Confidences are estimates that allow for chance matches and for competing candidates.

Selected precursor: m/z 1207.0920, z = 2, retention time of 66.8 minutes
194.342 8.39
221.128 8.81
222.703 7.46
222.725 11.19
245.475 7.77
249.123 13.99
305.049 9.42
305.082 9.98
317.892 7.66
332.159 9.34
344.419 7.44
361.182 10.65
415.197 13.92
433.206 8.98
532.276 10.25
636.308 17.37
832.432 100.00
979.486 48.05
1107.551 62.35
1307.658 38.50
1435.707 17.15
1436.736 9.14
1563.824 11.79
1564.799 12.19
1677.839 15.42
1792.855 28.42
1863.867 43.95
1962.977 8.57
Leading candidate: TFTTVADNQQTVQFPVFQGER
Assignment confidence: 0.99
Mods: none
Molecular formula: C107H161N29O35
Calculated monoisotopic mass: 2412.1710 Da
Bonds covered: 12 of 20
Taxon: Sordaria macrospora
Precursor neutral mass: 2412.169 Da
Residues the ladder does not order: T1-F2, N8-Q9, T11-V12, P15-V16, F17-Q18, G19-R21
What each peak is: 221.128 -> a2, 249.123 -> b2, 332.159 -> b3-H2O, 361.182 -> y3, 433.206 -> b4-H2O, 532.276 -> b5-H2O, 636.308 -> y5, 832.432 -> y7, 979.486 -> y8, 1107.551 -> y9, 1307.658 -> y11, 1435.707 -> y12, 1677.839 -> y14, 1792.855 -> y15, 1863.867 -> y16, 1962.977 -> y17

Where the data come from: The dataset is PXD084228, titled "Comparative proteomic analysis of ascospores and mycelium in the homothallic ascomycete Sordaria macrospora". The sample under study is from Sordaria macrospora. Experimental condition: genotype: wild type; medium: SWG medium. Digestion: trypsin. Measured on Q Exactive HF (HCD).